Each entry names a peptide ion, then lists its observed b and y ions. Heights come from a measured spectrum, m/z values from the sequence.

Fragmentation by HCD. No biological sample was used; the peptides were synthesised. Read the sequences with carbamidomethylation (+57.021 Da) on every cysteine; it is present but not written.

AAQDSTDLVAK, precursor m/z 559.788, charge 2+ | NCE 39
143.081	61	b2
147.113	47	y1
218.150	100	y2
271.140	7	b3
317.218	57	y3
386.167	4	b4
430.302	39	y4
545.329	40	y5
646.377	28	y6
733.409	47	y7
848.436	65	y8
976.495	7	y9

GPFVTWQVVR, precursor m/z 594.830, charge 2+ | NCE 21
155.081	15	b2
175.119	13	y1
274.187	9	y2
302.150	37	b3
401.218	36	b4
444.259	1	y7^2
501.314	17	y4
502.266	21	b5
517.793	6	y8^2
566.319	8	y9^2
687.394	45	y5
788.441	100	y6
816.404	4	b7
887.510	42	y7
915.472	6	b8
1014.541	7	b9
1034.578	19	y8

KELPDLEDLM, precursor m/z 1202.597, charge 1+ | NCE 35
150.058	2	y1
258.145	20	b2
263.142	6	y2
371.229	86	b3
378.169	3	y3
468.282	4	b4
507.212	5	y4
583.309	95	b5
620.296	7	y5
696.393	46	b6
825.435	53	b7
832.376	100	y7
940.462	86	b8
945.460	26	y8
1053.546	39	b9
1074.502	1	y9